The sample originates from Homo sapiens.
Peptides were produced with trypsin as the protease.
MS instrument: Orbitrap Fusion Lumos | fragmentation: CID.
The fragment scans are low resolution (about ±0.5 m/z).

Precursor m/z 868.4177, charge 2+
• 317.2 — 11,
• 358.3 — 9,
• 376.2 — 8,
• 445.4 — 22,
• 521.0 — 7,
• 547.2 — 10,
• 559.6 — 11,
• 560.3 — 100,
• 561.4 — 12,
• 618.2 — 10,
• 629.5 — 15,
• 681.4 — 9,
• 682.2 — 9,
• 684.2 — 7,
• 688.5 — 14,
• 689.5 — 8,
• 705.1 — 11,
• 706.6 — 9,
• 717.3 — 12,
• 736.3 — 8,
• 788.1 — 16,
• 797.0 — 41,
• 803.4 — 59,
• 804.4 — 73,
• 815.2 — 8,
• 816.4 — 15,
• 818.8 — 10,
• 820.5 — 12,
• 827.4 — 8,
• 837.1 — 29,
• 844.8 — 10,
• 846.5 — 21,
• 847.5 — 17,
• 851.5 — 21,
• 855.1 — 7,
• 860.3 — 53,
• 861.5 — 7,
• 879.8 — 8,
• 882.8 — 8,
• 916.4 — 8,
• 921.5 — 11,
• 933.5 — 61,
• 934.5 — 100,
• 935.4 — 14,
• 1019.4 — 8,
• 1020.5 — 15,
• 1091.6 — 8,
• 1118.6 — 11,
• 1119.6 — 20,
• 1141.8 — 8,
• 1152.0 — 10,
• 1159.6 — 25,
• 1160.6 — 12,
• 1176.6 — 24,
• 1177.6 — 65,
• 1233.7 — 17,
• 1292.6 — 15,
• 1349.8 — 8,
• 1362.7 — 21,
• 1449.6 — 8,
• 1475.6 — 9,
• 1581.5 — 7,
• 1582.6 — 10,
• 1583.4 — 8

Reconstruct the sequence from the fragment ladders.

At charge 2+, a precursor m/z of 868.4177 gives a neutral mass of 1734.821 Da.

Reading from the C-terminal end, the y series starts at water plus a proton (19.018):
y 618.2: +599.2 = a gap (residues unknown)
y 717.3: +99.1 = V
y 846.5: +129.2 = E
y 933.5: +87.0 = S
y 1176.6: +243.1 = a gap, perhaps D + Q, or E + N, or G + W, or R + S
From the last y ion to the whole peptide (MH+): 559.2 = a gap (residues unknown)

Stepping through the b ions from the N-terminus, beginning from a proton (1.007):
b1 317.2: +316.2 = S with the terminal +229.16
b2 445.4: +128.2 = Q
b3 560.3: +114.9 = D
b4 688.5: +128.2 = Q
b5 803.4: +114.9 = D
b7 1019.4: +216.0 = a gap, perhaps D + T, or E + S
b8 1118.6: +99.2 = V
Remainder from the last b ion to MH+ minus water: 599.2 = a gap (residues unknown)

Sequence with mass gaps: [TMT6plex]-SQDQDSEV<gap 599.2>.

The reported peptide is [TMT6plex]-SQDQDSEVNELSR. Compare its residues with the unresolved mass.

599.2: NELSR, 599.303 by calculation
Its calculated mass is 1734.822 Da, and the precursor gives 1734.821.

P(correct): 99%
Fragment annotation:
* 560.3 = b3
* 933.5 = y8
* 803.4 = b5
* 860.3 = parent-NH3^2+
* 1159.6 = y10-NH3
* 1176.6 = y10
* 445.4 = b2
* 846.5 = y7
* 688.5 = b4
* 1160.6 = y10-NH3 iso1
* 717.3 = y6
* 561.4 = b3 iso1
* 1118.6 = b8
* 317.2 = b1
* 618.2 = y5
* 358.3 = y3-NH3
* 689.5 = b4 iso1
* 916.4 = y8-NH3
* 1019.4 = b7